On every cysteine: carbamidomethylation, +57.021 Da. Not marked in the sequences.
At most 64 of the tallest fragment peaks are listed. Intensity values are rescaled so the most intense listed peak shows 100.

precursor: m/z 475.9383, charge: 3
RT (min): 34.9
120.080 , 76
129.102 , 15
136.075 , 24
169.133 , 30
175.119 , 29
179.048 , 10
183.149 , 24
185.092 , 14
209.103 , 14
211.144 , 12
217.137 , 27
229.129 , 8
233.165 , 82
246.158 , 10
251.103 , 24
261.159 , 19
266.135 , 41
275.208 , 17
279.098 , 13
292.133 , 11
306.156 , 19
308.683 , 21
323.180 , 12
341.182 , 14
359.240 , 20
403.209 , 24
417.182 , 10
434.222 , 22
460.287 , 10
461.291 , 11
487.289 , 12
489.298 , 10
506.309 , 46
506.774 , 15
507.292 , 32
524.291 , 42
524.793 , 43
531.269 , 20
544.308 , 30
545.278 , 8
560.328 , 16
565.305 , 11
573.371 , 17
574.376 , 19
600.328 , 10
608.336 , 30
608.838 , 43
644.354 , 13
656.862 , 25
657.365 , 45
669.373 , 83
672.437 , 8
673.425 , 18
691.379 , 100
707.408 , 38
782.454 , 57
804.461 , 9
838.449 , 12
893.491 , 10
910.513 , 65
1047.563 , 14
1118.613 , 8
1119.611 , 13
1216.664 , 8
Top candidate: IPPAHQIYFLAR, probability 0.99
Molecular formula: C69H104N18O15; Calculated mass: 1424.7929 Da; Intensity explained: 47%; Backbone bonds with an ion: 11 of 11; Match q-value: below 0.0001; Protein: Cytochrome P450 2B9 (Cyp2b9, P12790); Protein positions: 480-491; Species: Mus musculus; Measured neutral mass: 1424.793 Da; Residues the ladder does not order: none
Marked peaks: 669.37 is y(5), 120.08 is immonium F, 910.51 is y(7), 782.45 is y(6), 506.31 is y(4), 608.84 is y(10)^2 isotope, 524.79 is y(8)^2 isotope, 524.29 is y(8)^2, 608.34 is y(10)^2, 175.12 is y(1), 656.86 is y(11)^2, 403.21 is PPAH internal, 136.08 is immonium Y, 183.15 is a(2), 359.24 is y(3), 531.27 is PPAHQ internal, 306.16 is PAH internal, 1047.56 is y(8), 644.35 is b(6), 211.14 is b(2), 893.49 is y(7)-17, 246.16 is y(2), 1118.61 is y(9), 229.13 is y(2)-17

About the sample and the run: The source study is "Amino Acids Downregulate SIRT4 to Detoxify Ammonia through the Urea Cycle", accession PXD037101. The sample under study is from Mus musculus. The sample: material: liver; extract: carbamyl-lysine peptide immunoenrichment. Protease: trypsin. Fragmentation was carried out by HCD, with Orbitrap Fusion Lumos as the instrument.